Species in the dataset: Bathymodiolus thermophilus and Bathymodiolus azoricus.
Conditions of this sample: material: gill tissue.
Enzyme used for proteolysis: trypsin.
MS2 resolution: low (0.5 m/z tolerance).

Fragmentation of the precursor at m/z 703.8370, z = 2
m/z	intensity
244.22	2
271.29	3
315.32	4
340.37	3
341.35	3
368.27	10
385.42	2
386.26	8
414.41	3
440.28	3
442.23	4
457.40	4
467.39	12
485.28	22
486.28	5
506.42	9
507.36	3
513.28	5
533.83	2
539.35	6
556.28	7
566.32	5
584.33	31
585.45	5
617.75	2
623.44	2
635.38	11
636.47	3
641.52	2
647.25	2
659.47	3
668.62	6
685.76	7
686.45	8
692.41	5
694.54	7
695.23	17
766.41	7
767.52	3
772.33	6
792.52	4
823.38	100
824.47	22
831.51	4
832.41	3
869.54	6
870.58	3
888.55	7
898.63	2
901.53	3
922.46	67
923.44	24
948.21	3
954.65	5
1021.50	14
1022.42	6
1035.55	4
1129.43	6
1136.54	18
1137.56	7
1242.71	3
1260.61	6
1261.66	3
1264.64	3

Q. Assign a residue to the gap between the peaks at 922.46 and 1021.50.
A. The step is 99.04; valine (V) has residue mass 99.07 and matches it.

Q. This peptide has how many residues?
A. Length: 14 residues.

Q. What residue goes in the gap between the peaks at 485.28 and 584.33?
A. The peaks are 99.05 apart, matching valine (V) with residue mass 99.07.

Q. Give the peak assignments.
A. 506.42 (y4+), 635.38 (y5+), 766.41 (y6+), 823.38 (y7+), 922.46 (y8+), 1021.50 (y9+), 1136.54 (y10+), 1264.64 (y12+), 271.29 (b4+), 386.26 (b5+), 485.28 (b6+), 584.33 (b7+), 772.33 (b9+), 901.53 (b10+), 1260.61 (b13+), 368.27 (b5-H2O+), 467.39 (b6-H2O+), 566.32 (b7-H2O+), 556.28 (a7+), 486.28 (b6+ isotope), 507.36 (y4+ isotope), 585.45 (b7+ isotope), 636.47 (y5+ isotope), 767.52 (y6+ isotope), 824.47 (y7+ isotope), 923.44 (y8+ isotope), 1022.42 (y9+ isotope), 1137.56 (y10+ isotope), 1261.66 (b13+ isotope)

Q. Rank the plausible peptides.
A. AAGADVVGMEDLMK [99%]

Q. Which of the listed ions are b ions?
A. b4, b5, b6, b7, b9, b10 and b13.

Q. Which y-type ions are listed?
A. y4, y5, y6, y7, y8, y9, y10 and y12.

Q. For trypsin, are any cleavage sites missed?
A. No site was missed.